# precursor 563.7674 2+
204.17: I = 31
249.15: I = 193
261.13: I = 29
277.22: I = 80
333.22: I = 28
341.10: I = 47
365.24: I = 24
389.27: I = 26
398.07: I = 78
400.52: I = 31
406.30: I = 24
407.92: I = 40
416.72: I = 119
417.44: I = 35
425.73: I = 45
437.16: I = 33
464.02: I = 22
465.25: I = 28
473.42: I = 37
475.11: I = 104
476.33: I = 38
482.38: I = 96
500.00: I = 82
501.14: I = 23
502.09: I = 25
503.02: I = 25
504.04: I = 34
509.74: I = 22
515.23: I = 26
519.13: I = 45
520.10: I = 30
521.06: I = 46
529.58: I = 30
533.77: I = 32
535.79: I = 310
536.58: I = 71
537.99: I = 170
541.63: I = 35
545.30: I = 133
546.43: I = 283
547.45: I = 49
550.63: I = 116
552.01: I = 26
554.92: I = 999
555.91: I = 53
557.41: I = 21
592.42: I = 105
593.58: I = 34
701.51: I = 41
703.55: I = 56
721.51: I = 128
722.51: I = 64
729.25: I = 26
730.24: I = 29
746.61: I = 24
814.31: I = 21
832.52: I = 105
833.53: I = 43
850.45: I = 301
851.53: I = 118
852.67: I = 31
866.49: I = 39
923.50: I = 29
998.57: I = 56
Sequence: YIEEGHHGGK
Conf.: confident
Also possible: none found
Mods: none; Error: -0.1 ppm; Explained intensity: 48%; Precursor neutral mass: 1125.520 Da
Fragment assignments:
204.17: I = 31 y2
249.15: I = 193 a2
261.13: I = 29 y3
277.22: I = 80 b2
333.22: I = 28 ?
341.10: I = 47 ?
365.24: I = 24 ?
389.27: I = 26 ?
398.07: I = 78 ?
400.52: I = 31 ?
406.30: I = 24 b3
407.92: I = 40 ?
416.72: I = 119 y8-H2O 2+
417.44: I = 35 ?
425.73: I = 45 ?
437.16: I = 33 ?
464.02: I = 22 ?
465.25: I = 28 ?
473.42: I = 37 ?
475.11: I = 104 ?
476.33: I = 38 ?
482.38: I = 96 y9 2+
500.00: I = 82 ?
501.14: I = 23 ?
502.09: I = 25 ?
503.02: I = 25 ?
504.04: I = 34 ?
509.74: I = 22 ?
515.23: I = 26 ?
519.13: I = 45 ?
520.10: I = 30 ?
521.06: I = 46 ?
529.58: I = 30 ?
533.77: I = 32 ?
535.79: I = 310 ?
536.58: I = 71 ?
537.99: I = 170 ?
541.63: I = 35 ?
545.30: I = 133 ?
546.43: I = 283 ?
547.45: I = 49 ?
550.63: I = 116 ?
552.01: I = 26 ?
554.92: I = 999 p-H2O 2+
555.91: I = 53 ?
557.41: I = 21 ?
592.42: I = 105 y6 or b5
593.58: I = 34 ?
701.51: I = 41 ?
703.55: I = 56 ?
721.51: I = 128 y7
722.51: I = 64 y7 M+1
729.25: I = 26 ?
730.24: I = 29 ?
746.61: I = 24 ?
814.31: I = 21 ?
832.52: I = 105 y8-H2O
833.53: I = 43 ?
850.45: I = 301 y8
851.53: I = 118 y8 M+1
852.67: I = 31 ?
866.49: I = 39 b7
923.50: I = 29 b8
998.57: I = 56 ?

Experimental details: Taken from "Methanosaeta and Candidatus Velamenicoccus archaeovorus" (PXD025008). The protease here was trypsin. Run on LTQ Orbitrap Velos, fragmented with CID. Fragment m/z values are accurate only to about 0.5.